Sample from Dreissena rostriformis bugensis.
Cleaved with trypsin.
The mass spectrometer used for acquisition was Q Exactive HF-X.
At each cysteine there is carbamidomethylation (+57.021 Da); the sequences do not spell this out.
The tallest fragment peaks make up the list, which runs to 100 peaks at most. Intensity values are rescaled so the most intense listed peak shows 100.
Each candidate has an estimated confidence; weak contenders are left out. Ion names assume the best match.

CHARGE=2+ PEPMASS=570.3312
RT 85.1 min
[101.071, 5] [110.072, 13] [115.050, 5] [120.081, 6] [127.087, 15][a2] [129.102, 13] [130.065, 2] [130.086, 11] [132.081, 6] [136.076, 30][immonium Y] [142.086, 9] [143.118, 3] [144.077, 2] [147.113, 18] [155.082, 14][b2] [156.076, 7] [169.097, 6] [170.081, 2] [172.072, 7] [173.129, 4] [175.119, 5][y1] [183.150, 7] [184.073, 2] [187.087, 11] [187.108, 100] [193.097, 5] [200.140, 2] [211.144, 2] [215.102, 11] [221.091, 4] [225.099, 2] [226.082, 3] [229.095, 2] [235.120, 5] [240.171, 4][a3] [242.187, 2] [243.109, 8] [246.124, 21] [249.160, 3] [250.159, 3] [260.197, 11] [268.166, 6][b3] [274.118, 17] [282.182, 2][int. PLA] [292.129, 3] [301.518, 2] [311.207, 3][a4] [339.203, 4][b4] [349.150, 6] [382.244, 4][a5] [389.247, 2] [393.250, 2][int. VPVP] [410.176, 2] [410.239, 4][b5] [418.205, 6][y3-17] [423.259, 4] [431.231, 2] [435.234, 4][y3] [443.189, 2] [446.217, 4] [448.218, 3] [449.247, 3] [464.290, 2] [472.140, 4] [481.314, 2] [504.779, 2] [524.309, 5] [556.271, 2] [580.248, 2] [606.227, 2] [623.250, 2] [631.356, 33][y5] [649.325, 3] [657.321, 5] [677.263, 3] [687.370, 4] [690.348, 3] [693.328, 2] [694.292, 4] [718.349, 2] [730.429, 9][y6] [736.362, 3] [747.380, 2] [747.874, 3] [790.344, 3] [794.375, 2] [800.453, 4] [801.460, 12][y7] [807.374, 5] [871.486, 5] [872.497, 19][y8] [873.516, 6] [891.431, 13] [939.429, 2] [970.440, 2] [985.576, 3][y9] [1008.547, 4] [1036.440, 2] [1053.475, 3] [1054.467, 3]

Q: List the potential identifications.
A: GPLAAVPVPYR, probability 0.99

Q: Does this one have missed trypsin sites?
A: No.

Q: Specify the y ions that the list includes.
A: y1, y3, y5, y6, y7, y8 and y9.

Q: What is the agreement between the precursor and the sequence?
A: The calculated m/z is 570.3322, so the error is -1.8 ppm.